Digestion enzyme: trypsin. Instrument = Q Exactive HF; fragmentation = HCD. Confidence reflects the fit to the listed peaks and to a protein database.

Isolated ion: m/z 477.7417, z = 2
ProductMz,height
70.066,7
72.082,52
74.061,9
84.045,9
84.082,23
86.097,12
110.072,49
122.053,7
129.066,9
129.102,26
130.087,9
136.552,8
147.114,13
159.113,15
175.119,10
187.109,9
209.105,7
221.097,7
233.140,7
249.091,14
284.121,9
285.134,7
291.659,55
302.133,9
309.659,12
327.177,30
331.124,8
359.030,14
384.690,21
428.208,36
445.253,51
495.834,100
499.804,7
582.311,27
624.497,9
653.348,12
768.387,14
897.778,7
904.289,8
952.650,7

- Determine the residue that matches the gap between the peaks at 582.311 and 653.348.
  Peak-to-peak difference 71.037; matches alanine (A), residue mass 71.037.

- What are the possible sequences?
  - VSDAHGNVR (0.99)

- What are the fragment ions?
  immonium V at 72.082; immonium H at 110.072; a2 at 159.113; y1 at 175.119; b2 at 187.109; int. AH at 209.105; b3-18 at 284.121; y5^2 at 291.659; b3 at 302.133; y6^2 at 327.177; y7^2 at 384.690; y8^2 at 428.208; y4 at 445.253; y5 at 582.311; y6 at 653.348

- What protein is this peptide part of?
  Protein unc-112 (unc-112, Q18685, Caenorhabditis elegans), residues 580 to 588.

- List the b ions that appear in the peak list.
  b2 and b3.

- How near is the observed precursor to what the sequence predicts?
  Error in ppm: +1.0 (calculated m/z 477.7412).

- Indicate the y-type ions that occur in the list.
  y1, y4, y5, y6, y7 and y8.